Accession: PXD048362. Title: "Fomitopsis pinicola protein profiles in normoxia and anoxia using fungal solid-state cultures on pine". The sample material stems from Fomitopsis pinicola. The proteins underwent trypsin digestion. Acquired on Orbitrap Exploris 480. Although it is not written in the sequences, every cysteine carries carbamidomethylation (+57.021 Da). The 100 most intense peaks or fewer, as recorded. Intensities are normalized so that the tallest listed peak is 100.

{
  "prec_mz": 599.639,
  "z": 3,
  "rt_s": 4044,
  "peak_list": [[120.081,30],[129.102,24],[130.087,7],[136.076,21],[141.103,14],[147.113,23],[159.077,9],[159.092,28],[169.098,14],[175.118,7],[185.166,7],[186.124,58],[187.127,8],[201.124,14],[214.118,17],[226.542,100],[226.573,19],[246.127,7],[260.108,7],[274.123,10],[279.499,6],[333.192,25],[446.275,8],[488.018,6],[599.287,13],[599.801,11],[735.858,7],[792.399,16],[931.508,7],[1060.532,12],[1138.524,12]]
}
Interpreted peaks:
a2: 186.124
imm W: 159.092
y2: 333.192
y1-H2O: 129.102
y1: 147.113
b2: 214.118
y13(2+): 792.399
y9: 1060.532
a2 M+1: 187.127
y3: 446.275
y1-NH3: 130.087
y12(2+): 735.858
Suggested sequence: NVICIHEEDAGLLWK 0.90
Mods: only the fixed ones
Theoretical neutral mass: 1795.8927 Da
Matched intensity: 43%
Cleavages seen: 6 of 14
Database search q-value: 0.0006
Observed mass: 1795.895 Da